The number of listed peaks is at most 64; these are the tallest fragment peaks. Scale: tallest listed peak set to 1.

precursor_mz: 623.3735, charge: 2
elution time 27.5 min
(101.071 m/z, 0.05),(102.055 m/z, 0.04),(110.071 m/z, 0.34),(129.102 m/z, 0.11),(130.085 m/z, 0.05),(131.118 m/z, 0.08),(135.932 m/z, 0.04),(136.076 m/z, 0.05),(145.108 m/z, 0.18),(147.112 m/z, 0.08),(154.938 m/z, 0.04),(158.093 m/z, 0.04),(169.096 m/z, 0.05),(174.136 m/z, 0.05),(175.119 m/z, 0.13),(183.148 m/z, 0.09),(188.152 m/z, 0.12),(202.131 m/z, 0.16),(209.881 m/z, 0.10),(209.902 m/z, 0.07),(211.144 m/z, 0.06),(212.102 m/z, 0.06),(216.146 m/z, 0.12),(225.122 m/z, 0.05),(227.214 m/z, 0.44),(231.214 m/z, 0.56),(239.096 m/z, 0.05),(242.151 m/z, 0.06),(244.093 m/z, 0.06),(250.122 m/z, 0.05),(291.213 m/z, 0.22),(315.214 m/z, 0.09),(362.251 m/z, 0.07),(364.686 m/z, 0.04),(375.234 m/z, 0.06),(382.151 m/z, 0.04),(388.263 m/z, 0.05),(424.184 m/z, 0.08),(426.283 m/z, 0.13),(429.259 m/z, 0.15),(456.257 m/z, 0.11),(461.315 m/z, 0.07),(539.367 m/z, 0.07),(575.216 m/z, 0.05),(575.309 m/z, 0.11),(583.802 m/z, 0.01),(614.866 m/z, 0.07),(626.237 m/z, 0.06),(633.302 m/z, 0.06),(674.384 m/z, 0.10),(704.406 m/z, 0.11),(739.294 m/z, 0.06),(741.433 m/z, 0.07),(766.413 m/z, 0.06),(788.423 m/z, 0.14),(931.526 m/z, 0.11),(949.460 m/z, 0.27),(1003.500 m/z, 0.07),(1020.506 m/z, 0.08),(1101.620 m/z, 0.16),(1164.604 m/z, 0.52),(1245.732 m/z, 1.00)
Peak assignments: 102.055 imm. E; 145.108 intact tag; 174.136 a(1); 202.131 b(1); 291.213 y(1); 315.214 b(2); 362.251 y(2); 429.259 b(3); 461.315 y(3); 614.866 precursor-NH3^2+; 704.406 y(5); 931.526 y(7); 1245.732 precursor
Plausible peptides:
  [+144.1021]-GININEVAK[+144.1021] (very likely)
Modified residues: an iTRAQ 4-plex tag on the N-terminus and an iTRAQ 4-plex tag on K9
Error: -0.6 ppm
Measured neutral mass: 1244.732 Da
Order taken from the database: N5-E6

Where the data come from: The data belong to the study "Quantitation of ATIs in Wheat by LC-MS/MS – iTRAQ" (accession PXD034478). Species listed for the study: Triticum aestivum and Triticum turgidum subsp. durum. Flour extracted with 50% 1-propanol/Tris/DTT (total extractable protein), acetone precipitation, trypsin digestion, iTRAQ 4-plex labelling, high-pH RP fractionation into 12 fractions, nanoLC on PepMap C18 with Q Exactive HF DDA. Sample conditions: material: wholemeal flour (grain); extract: total extractable protein (50% 1-propanol, Tris-HCl, DTT), tryptic peptides; itraq mix: control cultivar (114, 116) and ATI-silenced line (115, 117). The proteins had been digested by trypsin. MS instrument: Q Exactive HF.